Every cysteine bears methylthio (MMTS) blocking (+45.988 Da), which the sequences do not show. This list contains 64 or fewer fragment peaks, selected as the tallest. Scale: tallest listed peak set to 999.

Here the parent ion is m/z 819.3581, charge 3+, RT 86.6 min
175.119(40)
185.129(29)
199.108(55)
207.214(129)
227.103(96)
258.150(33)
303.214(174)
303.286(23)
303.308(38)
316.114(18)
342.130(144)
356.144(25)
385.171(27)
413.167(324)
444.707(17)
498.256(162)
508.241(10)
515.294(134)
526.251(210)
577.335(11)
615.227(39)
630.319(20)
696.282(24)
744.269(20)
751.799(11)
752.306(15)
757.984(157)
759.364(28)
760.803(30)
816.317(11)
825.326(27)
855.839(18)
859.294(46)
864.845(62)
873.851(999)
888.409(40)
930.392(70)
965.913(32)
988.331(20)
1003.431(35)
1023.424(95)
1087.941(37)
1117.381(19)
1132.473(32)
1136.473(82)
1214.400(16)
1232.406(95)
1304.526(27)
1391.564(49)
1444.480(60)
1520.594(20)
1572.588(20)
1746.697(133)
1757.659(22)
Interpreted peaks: 175.12 y1, 303.21 y2, 515.29 y4, 258.15 y4^2, 630.32 y5, 759.36 y6, 888.41 y7, 444.71 y7^2, 1003.43 y8, 1132.47 y9, 1304.53 y11, 1391.56 y12, 696.28 y12^2, 1520.59 y13, 760.80 y13^2, 825.33 y14^2, 1746.70 y15, 873.85 y15^2, 930.39 y16^2, 965.91 y17^2, 1023.42 y18^2, 1087.94 y19^2, 1136.47 y20^2, 757.98 y20^3, 185.13 b2, 526.25 b5, 751.80 y13-H2O^2, 816.32 y14-H2O^2, 864.85 y15-H2O^2, 508.24 b5-H2O, 498.26 a5, 199.11 internal-PE-CO, 227.10 internal-PE, 316.11 internal-EDA, 342.13 internal-PED, 356.14 internal-PEE, 413.17 internal-PEDA, 615.23 internal-PEESGD, 752.31 y13-H2O^2 isotope
Plausible peptides:
1) AIPEDAIPEESGDEDEEDPDKR [very high]
Modified residues: none
Calculated mass: 2455.0511 Da
Error: +0.6 ppm
Explained intensity: 86%
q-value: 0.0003
Protein match: Histone deacetylase 1 (Hdac1, O09106)
Protein's organism: Mus musculus
Peptide ends: one end was not made by the enzyme

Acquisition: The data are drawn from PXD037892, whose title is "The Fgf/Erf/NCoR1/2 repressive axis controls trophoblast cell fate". The biological material was derived from Mus musculus. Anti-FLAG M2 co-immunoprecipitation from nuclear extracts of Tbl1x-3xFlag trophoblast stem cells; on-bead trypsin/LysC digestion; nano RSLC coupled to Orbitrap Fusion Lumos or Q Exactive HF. Experimental condition: strain: TSGFP trophoblast stem cell line; material: trophoblast stem cells; genotype: Tbl1x-3xFlag overexpression; treatment: PD0325901; dose: 3 µM; extract: anti-FLAG co-immunoprecipitation of nuclear extract, on-bead digest; method: Q Exactive HF. Proteins were digested with trypsin. Fragmentation was done with HCD.